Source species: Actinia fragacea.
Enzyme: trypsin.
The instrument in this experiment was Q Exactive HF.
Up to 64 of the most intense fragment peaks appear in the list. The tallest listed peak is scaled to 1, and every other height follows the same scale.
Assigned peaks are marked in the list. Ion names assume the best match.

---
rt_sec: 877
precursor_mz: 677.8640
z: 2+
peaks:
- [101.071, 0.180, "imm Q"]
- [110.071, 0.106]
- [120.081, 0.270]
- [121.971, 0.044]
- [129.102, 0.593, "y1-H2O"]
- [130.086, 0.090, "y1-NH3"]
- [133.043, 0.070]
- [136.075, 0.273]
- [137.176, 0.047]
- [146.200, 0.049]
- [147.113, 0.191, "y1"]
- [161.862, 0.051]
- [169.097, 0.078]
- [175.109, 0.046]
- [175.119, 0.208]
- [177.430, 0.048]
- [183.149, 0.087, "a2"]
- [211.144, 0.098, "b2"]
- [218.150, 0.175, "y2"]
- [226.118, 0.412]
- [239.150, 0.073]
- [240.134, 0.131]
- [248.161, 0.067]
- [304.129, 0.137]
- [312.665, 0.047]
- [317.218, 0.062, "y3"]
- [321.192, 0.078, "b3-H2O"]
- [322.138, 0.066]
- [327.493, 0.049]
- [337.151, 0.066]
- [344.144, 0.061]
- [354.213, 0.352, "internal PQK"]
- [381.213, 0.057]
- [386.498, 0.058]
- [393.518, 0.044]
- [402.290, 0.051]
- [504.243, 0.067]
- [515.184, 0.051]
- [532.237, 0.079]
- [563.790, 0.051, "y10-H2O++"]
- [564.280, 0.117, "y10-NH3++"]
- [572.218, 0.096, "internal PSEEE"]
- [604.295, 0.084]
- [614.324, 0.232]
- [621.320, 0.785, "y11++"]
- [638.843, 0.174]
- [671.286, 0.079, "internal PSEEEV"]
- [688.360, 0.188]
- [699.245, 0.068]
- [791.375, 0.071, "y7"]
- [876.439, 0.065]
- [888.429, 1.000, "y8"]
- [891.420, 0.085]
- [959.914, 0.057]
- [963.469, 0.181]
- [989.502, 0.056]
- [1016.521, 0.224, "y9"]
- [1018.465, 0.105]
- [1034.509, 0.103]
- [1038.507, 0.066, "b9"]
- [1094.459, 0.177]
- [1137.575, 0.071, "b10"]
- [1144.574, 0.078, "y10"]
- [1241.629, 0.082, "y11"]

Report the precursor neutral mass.
Neutral mass = 2 × (m/z − 1.00728) = 1353.713 Da.

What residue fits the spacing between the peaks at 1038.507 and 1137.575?
A difference of 99.068 is observed; it matches valine (V), residue mass 99.068.

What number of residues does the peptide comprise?
It has 12 residues.

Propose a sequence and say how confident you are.
IPQKPSEEEVAK, 0.99

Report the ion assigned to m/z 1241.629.
The annotation at m/z 1241.629 is y11, which stands for the last 11 residues (PQKPSEEEVAK), charge 1+.

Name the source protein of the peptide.
Neutral and basic amino acid transport protein rBAT-like (LOC116304662, A0A6P8ITS1, Actinia tenebrosa), residues 27 to 38.